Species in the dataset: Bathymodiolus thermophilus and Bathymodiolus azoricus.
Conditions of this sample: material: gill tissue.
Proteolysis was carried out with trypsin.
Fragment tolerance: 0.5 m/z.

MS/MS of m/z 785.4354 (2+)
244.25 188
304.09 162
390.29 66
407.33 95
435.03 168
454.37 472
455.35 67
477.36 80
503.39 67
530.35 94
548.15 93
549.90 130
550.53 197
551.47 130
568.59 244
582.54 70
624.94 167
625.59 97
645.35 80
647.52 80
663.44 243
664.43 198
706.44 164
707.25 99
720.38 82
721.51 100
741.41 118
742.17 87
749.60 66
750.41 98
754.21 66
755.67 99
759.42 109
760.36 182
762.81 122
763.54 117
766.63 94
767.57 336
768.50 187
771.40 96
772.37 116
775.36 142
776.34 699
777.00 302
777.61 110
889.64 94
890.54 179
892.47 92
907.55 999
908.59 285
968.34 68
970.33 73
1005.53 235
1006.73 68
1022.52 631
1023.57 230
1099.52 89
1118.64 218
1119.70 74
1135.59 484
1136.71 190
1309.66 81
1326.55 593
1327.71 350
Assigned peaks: {"244.25": "y2", "304.09": "b3-H2O", "407.33": "a4", "435.03": "b4", "454.37": "y4 or y8^2+", "530.35": "b5-H2O", "548.15": "b5", "568.59": "y10^2+", "582.54": "y5", "624.94": "y11^2+", "645.35": "b6-H2O", "663.44": "b6", "706.44": "y12^2+", "759.42": "b7-H2O", "760.36": "b7-NH3", "776.34": "p-H2O^2+", "890.54": "y8-NH3", "907.55": "y8", "908.59": "y8 isotope", "970.33": "b9-H2O", "1005.53": "y9-NH3", "1022.52": "y9", "1023.57": "y9 isotope", "1099.52": "b10-NH3", "1118.64": "y10-NH3", "1119.70": "y10-NH3 isotope", "1135.59": "y10", "1136.71": "y10 isotope", "1309.66": "b12-NH3", "1326.55": "b12", "1327.71": "b12 isotope"}
Assignment: ASYILDNPNKPLPK [0.99]
Chemical formula: C72H116N18O21
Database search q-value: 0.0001
Stretches of unproven order: A1-S2, N7-N9, K10-L12, P13-K14